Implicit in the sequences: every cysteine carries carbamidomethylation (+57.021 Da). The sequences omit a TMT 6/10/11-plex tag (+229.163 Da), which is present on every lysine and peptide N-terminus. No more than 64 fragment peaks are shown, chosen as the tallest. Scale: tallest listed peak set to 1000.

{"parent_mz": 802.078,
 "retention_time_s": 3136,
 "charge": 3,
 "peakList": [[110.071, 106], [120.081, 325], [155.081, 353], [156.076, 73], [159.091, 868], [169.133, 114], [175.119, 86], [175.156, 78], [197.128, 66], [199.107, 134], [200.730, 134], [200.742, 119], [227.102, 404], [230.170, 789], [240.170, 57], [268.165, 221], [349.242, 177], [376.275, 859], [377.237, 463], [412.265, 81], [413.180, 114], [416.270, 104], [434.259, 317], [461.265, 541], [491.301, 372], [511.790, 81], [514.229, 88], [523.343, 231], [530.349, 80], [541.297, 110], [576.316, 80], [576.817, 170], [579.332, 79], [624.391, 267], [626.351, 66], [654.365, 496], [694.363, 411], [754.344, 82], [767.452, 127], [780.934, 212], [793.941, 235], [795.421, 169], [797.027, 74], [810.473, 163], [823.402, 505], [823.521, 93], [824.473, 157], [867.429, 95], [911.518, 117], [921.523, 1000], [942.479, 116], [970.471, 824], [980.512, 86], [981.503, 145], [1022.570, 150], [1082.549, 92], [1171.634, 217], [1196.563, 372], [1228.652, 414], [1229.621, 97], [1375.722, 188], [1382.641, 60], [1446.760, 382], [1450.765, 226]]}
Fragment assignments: 921.523 is y6+ | 159.091 is imm(W) | 376.275 is y1+ | 970.471 is b6+ | 230.170 is cleaved tag | 461.265 is y6++ | 823.402 is b5+ | 654.365 is y3+ | 694.363 is b4+ | 227.102 is PE internal | 1196.563 is b8+ | 491.301 is y2+ | 155.081 is PG internal | 120.081 is imm(F) | 268.165 is PGL internal | 824.473 is y5+ | 1022.570 is y7+ | 199.107 is TP internal | 767.452 is y4+ | 942.479 is a6+ | 413.180 is PEW internal | 416.270 is b2+ | 514.229 is PEWT internal | 511.790 is y7++ | 579.332 is b3+ | 1382.641 is b9+
Sequence: SVYDEFPEWTPGLYDK
ID confidence: very high
Close rivals: nothing close
PTMs: only the fixed ones; Elemental formula: C108[13C]8H164N20[15N]2O33; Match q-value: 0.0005; Observed mass: 2403.212 Da

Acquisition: Sample species: Oceanidesulfovibrio marinus. Conditions of this sample: run type: fraction series; strain: CS1; material: cells. The proteins had been digested by trypsin. Which instrument and fragmentation? Q Exactive Plus and HCD.